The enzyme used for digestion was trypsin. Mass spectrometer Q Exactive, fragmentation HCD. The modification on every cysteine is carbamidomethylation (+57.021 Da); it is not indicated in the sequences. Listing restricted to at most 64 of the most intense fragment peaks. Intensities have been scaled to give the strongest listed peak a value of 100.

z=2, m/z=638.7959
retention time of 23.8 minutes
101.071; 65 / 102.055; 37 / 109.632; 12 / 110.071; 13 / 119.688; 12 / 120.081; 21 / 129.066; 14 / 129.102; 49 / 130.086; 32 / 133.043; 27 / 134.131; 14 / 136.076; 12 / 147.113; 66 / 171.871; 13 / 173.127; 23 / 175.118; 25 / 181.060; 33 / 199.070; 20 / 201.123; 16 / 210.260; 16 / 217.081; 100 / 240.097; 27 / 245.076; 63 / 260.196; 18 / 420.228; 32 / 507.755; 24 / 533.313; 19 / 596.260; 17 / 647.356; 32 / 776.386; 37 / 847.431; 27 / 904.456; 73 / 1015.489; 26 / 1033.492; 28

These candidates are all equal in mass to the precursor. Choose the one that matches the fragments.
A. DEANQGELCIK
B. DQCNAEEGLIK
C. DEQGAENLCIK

C. For the b and y ions, the match counts are 6 for A, 3 for B and 9 for C.

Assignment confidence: almost certain
Peak annotations: y1 at 147.113; y2 at 260.196; y3 at 420.228; y4 at 533.313; y5 at 647.356; y6 at 776.386; y7 at 847.431; y8 at 904.456; b2 at 245.076; y1-H2O at 129.102; y1-NH3 at 130.086; y9-NH3 at 1015.489; y9-H2O(2+) at 507.755; a2 at 217.081; internal GA at 129.066; immonium Q at 101.071; immonium E at 102.055; immonium C(cam) at 133.043